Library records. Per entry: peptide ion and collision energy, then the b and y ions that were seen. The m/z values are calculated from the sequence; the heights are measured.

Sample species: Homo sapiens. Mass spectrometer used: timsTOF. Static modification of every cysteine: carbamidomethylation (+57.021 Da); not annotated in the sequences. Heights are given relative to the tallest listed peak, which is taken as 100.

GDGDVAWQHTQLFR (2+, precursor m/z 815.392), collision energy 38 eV
```
• 929.495 / 100.0 (y7)
• 435.271 / 74.9 (y3)
• 345.104 / 58.3 (b4)
• 701.289 / 53.0 (b7)
• 1186.612 / 36.4 (y9)
• 966.406 / 25.8 (b9)
• 801.437 / 23.2 (y6)
```

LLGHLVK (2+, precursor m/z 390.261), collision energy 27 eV
```
• 666.430 / 100.0 (y6)
• 553.346 / 61.7 (y5)
• 359.265 / 44.8 (y3)
• 246.181 / 27.8 (y2)
• 534.340 / 25.3 (b5)
• 421.256 / 22.7 (b4)
• 633.408 / 19.1 (b6)
• 284.197 / 18.4 (b3)
• 227.175 / 7.7 (b2)
• 496.324 / 7.7 (y4)
```

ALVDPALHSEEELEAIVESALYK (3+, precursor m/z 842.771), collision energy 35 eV
```
• 767.375 / 100.0 (b14++)
• 310.176 / 98.2 (y2)
• 581.329 / 91.1 (y5)
• 1122.057 / 85.7 (y20++)
• 680.398 / 84.5 (b7)
• 1064.544 / 78.0 (y19++)
• 993.562 / 76.2 (y9)
• 646.312 / 73.2 (b12++)
• 973.491 / 73.2 (b18++)
• 1235.688 / 70.8 (y11)
• 618.348 / 66.1 (y11++)
• 702.854 / 66.1 (b13++)
• 581.791 / 64.9 (b11++)
• 561.806 / 63.7 (y10++)
• 710.372 / 60.1 (y6)
• 284.197 / 55.4 (b3)
• 1228.134 / 54.2 (y22++)
• 1171.592 / 51.2 (y21++)
• 922.524 / 50.6 (y8)
• 1033.531 / 50.0 (b10)
• 802.894 / 47.6 (b15++)
• 809.440 / 46.4 (y7)
• 494.297 / 41.1 (y4)
• 817.457 / 38.7 (b8)
• 1162.574 / 36.9 (b11)
• 859.436 / 35.1 (b16++)
• 1017.007 / 29.8 (b19++)
• 1291.616 / 29.2 (b12)
• 1122.604 / 27.4 (y10)
• 908.970 / 26.8 (b17++)
• 1404.701 / 17.3 (b13)
```

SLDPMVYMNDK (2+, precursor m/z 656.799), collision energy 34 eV
```
• 670.286 / 100.0 (y5)
• 900.395 / 96.5 (y7)
• 413.203 / 88.4 (b4)
• 507.223 / 82.7 (y4)
• 769.355 / 77.4 (y6)
• 997.448 / 70.5 (y8)
• 643.312 / 53.2 (b6)
• 316.150 / 44.5 (b3)
• 1112.475 / 33.0 (y9)
• 376.183 / 24.9 (y3)
• 544.244 / 16.8 (b5)
```

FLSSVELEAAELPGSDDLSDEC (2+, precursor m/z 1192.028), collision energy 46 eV
```
• 1094.394 / 100.0 (y10)
• 423.118 / 91.1 (y3)
• 1289.662 / 72.8 (b12)
• 663.335 / 61.7 (b6)
• 308.091 / 57.8 (y2)
• 1207.478 / 53.3 (y11)
• 905.461 / 52.2 (b8)
• 940.320 / 52.2 (y8)
• 623.234 / 48.9 (y5)
• 738.261 / 47.8 (y6)
• 1176.578 / 45.6 (b11)
• 1386.715 / 42.8 (b13)
• 997.341 / 41.7 (y9)
• 510.150 / 40.6 (y4)
• 976.499 / 34.4 (b9)
• 534.292 / 31.7 (b5)
• 348.192 / 31.1 (b3)
• 1047.536 / 28.9 (b10)
• 1607.638 / 27.8 (y15)
• 1478.595 / 26.1 (y14)
• 853.288 / 23.3 (y7)
• 776.419 / 22.8 (b7)
• 1336.521 / 21.7 (y12)
• 1407.558 / 19.4 (y13)
```

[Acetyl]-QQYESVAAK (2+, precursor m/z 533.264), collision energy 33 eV
```
• 604.330 / 100.0 (y6)
• 767.393 / 78.1 (y7)
• 475.287 / 63.8 (y5)
• 895.452 / 47.8 (y8)
• 289.187 / 38.8 (y3)
• 919.416 / 38.4 (b8)
• 591.241 / 36.2 (b4)
• 848.378 / 31.7 (b7)
• 462.198 / 25.4 (b3)
• 777.341 / 18.8 (b6)
• 678.273 / 16.1 (b5)
• 388.255 / 13.0 (y4)
```

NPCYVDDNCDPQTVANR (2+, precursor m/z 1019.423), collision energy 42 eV
```
• 1289.554 / 100.0 (y11)
• 1503.649 / 87.5 (y13)
• 634.265 / 75.0 (b5)
• 360.199 / 67.7 (y3)
• 1253.420 / 59.4 (b10)
• 1174.527 / 55.2 (y10)
• 785.426 / 50.0 (y7)
• 864.319 / 50.0 (b7)
• 1404.581 / 34.4 (y12)
• 900.453 / 33.3 (y8)
```

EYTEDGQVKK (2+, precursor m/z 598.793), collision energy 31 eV
```
• 275.208 / 100.0 (y2)
• 674.383 / 97.3 (y6)
• 904.473 / 85.3 (y8)
• 394.161 / 80.7 (b3)
• 823.310 / 77.1 (b7)
• 803.426 / 69.7 (y7)
• 559.356 / 63.3 (y5)
• 293.113 / 46.8 (b2)
• 523.203 / 44.0 (b4)
• 1050.474 / 32.1 (b9)
```

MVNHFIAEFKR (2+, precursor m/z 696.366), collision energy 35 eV
```
• 579.325 / 100.0 (y4)
• 450.282 / 97.6 (y3)
• 650.362 / 66.4 (y5)
• 742.370 / 55.2 (b6)
• 482.218 / 51.2 (b4)
• 1047.573 / 48.8 (y8)
• 763.446 / 47.2 (y6)
• 942.450 / 39.2 (b8)
• 1161.616 / 36.8 (y9)
• 629.286 / 24.8 (b5)
• 910.515 / 24.0 (y7)
• 1217.614 / 21.6 (b10)
```

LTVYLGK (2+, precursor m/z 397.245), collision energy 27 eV
```
• 680.398 / 100.0 (y6)
• 480.282 / 82.5 (y4)
• 579.350 / 68.3 (y5)
• 317.218 / 65.9 (y3)
• 204.134 / 61.6 (y2)
• 477.271 / 27.5 (b4)
```